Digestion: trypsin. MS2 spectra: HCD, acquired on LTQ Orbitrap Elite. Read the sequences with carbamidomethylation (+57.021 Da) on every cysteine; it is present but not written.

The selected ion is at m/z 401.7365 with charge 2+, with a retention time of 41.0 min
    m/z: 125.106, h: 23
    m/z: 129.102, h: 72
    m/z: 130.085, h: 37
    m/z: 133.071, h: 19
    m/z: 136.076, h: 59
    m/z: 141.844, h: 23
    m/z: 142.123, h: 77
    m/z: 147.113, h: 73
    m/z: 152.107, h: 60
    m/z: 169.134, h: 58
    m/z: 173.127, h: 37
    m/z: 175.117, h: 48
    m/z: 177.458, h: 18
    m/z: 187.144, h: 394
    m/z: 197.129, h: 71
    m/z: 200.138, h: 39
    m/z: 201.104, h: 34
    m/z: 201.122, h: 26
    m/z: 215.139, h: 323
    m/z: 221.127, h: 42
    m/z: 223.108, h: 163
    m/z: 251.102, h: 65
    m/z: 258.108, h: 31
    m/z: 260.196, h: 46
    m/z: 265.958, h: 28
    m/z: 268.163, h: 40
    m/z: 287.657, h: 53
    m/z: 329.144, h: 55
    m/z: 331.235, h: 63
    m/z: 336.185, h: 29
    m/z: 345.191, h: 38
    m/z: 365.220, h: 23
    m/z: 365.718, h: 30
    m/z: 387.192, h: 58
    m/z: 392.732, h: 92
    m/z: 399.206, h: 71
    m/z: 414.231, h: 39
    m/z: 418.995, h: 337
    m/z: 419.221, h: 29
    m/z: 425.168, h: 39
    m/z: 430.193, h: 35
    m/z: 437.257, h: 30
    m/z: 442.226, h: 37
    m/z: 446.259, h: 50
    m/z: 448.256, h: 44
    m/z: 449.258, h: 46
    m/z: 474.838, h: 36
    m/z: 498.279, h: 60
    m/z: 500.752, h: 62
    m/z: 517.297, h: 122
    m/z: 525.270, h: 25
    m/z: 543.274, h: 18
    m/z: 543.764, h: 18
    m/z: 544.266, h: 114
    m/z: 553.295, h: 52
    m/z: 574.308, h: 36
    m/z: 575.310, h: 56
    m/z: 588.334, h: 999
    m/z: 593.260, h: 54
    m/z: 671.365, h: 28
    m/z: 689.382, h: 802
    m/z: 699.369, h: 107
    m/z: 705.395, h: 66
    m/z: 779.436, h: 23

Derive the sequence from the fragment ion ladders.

The neutral mass of the precursor (m/z 401.7365, 2+) is 801.458 Da.

Stepping through the y ions from the C-terminus, beginning from water plus a proton (19.018):
y1 147.113: +128.095 = K
y2 260.196: +113.083 = L/I
y3 331.235: +71.039 = A
y4 446.259: +115.024 = D
y5 517.297: +71.038 = A
y6 588.334: +71.037 = A
y7 689.382: +101.048 = T
From the end of the y ladder to the whole peptide (MH+): 113.08 = L/I

b ions in order from the N-terminus, measured from a proton (1.007):
b2 215.139: +214.132 = a gap that may be L/I + T (this step gives no order)
b ion 543.274: +328.135 = a gap (residues unknown)
Interval from the last b ion to the full peptide (MH+ less H2O): 241.18 = a gap that may be K + L/I (this step gives no order)

LTAADALK, calculated mass 801.460 Da, is the peptide that was matched. The steps do not tell L from I, so the letters chosen there are not shown by the ladders.

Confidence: 99%
Annotation: 588.334 -> y6, 689.382 -> y7, 187.144 -> a2, 215.139 -> b2, 517.297 -> y5, 392.732 -> precursor-H2O++, 147.113 -> y1, 129.102 -> y1-H2O, 197.129 -> b2-H2O, 331.235 -> y3, 329.144 -> int AADA, 446.259 -> y4, 260.196 -> y2, 268.163 -> b3-H2O, 345.191 -> y7++, 130.085 -> y1-NH3, 258.108 -> int AAD, 336.185 -> y7-H2O++, 671.365 -> y7-H2O, 525.270 -> b6-H2O, 543.274 -> b6